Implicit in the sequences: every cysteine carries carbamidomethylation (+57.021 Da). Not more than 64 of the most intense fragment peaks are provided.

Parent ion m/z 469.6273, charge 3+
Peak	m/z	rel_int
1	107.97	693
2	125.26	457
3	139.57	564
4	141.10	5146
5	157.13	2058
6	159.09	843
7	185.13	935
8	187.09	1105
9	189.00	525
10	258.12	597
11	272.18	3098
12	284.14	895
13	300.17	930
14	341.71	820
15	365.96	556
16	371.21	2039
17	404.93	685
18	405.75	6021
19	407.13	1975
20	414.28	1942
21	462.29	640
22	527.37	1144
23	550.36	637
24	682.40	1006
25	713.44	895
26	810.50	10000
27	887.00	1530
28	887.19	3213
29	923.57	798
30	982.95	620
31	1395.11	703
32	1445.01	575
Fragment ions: {"int AL-CO": 157.13, "W immonium": 159.09, "int AL": 185.13, "int WA": 258.12, "a2+": 272.18, "int PW": 284.14, "b2+": 300.17, "b3+": 371.21, "y6++": 405.75, "y3+": 414.28, "y7++": 462.29, "y4+": 527.37, "y5+": 713.44, "y6+": 810.50, "y7+": 923.57}
Best candidate: LWALIPWLPR[Methyl]K
Confidence: 0.98
PTMs: methylation on R10
Elemental formula: C72H111N17O12
Monoisotopic mass: 1405.8598 Da
Share of listed intensity explained: 61%
Protein match: Isoform 2 of Ribosomal protein S6 kinase alpha-1 (RPS6KA1, Q15418-2)
Organism: Homo sapiens
Measured neutral mass: 1405.860 Da
Residues whose order the peaks leave open: L1-W2, P9-K11

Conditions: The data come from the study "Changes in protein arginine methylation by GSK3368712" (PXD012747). The origin of the sample is Homo sapiens. Enzymatic digestion was performed using trypsin. MS2 fragmentation method: HCD.